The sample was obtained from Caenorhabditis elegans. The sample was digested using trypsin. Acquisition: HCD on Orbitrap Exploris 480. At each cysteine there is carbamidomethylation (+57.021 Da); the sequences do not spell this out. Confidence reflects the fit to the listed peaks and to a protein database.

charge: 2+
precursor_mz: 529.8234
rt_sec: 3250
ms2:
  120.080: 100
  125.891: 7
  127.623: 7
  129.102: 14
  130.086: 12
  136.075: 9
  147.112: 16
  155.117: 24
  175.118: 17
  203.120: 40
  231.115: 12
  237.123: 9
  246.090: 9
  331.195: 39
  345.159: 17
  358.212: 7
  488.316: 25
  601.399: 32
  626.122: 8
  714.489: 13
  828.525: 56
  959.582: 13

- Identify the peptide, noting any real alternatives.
  VMNLLLSIR
Confidence in the match: 99%

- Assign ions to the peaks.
  828.525 → y7
203.120 → a2
601.399 → y5
488.316 → y4
345.159 → b3
175.118 → y1
714.489 → y6
231.115 → b2
246.090 → internal MN
358.212 → y3-NH3

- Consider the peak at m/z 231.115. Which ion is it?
  At m/z 231.115 the ion is b2, which denotes the first 2 residues (VM), charge 1+.

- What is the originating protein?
  Ubiquitin conjugation factor E4 ufd-2 (ufd-2, Q09349), residues 237 to 245.

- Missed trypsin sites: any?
  None were missed.

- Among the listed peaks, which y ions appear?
  y1, y4, y5, y6 and y7.